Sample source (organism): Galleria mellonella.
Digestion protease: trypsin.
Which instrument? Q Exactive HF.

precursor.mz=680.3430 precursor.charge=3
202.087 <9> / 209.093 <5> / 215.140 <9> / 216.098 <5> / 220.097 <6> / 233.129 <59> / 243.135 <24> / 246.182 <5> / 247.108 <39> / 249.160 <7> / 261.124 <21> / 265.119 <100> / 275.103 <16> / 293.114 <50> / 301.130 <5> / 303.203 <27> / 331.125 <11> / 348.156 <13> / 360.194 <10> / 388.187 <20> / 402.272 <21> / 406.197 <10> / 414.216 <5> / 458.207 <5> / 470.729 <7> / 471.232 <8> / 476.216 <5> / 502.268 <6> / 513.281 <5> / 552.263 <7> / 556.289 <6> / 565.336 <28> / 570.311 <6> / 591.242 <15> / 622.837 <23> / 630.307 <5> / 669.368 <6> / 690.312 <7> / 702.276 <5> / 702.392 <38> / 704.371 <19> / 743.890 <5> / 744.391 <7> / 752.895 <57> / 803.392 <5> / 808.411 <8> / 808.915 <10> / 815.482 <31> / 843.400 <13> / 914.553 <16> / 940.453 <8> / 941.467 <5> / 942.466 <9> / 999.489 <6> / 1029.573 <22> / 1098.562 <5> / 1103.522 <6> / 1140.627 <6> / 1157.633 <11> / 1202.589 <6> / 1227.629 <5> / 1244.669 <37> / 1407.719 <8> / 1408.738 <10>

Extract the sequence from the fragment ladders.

Precursor m/z 680.3430, charge 3+, neutral mass 2038.007 Da.

The y series goes from the C-terminus, and its starting value is water plus a proton (19.018):
y2 246.182: +227.164 = maybe K + V; order not shown
y3 303.203: +57.021 = G
y4 402.272: +99.069 = V
y5 565.336: +163.064 = Y
y6 702.392: +137.056 = H
y7 815.482: +113.090 = L/I
y8 914.553: +99.071 = V
y9 1029.573: +115.020 = D
y10 1157.633: +128.060 = Q
y11 1244.669: +87.036 = S
y12 1407.719: +163.050 = Y
From: last y ion; to: whole peptide (MH+); difference: 631.30 = an unresolved gap

Start at 1.007 (a proton) and follow the b series from the N-terminus:
b2 293.114: +292.107 = maybe E + Y; order not shown
b3 406.197: +113.083 = L/I

b 406.197 plus y 1407.719 differs from the neutral mass plus two protons by 226.11 = maybe E + P; order not shown

These singly charged ions give only part of the sequence: [292.107 Da]L[226.11 Da]YSQDVLHYVG[227.164 Da]. L is written for L/I.

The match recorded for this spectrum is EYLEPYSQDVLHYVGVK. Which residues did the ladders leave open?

The gap of 292.107 is EY, calculated 292.106.
The gap of 226.11 is EP, calculated 226.095.
The gap of 227.164 is VK, calculated 227.163.
The peptide's calculated mass is 2038.005 Da.

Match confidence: 0.99
Peak identities: 265.119 -> a(2)+; 233.129 -> internal PY-CO; 752.895 -> y(13)++; 293.114 -> b(2)+; 702.392 -> y(6)+; 1244.669 -> y(11)+; 815.482 -> y(7)+; 565.336 -> y(5)+; 303.203 -> y(3)+; 243.135 -> internal LE; 622.837 -> y(11)++; 1029.573 -> y(9)+; 261.124 -> internal PY; 402.272 -> y(4)+; 388.187 -> b(3)-H2O+; 704.371 -> y(12)++; 914.553 -> y(8)+; 275.103 -> b(2)-H2O+; 591.242 -> internal PYSQD; 348.156 -> internal PYS; 331.125 -> internal SQD; 1157.633 -> y(10)+; 406.197 -> b(3)+; 808.915 -> y(14)-H2O++ isotope; 215.140 -> internal LE-CO; 808.411 -> y(14)-H2O++; 1407.719 -> y(12)+; 744.391 -> y(13)-H2O++ isotope; 690.312 -> internal PYSQDV; 570.311 -> y(10)-H2O++; 414.216 -> internal LHY; 301.130 -> internal HY; 476.216 -> internal PYSQ; 513.281 -> internal VLHY; 216.098 -> internal SQ; 246.182 -> y(2)+; 1227.629 -> y(11)-NH3+; 743.890 -> y(13)-H2O++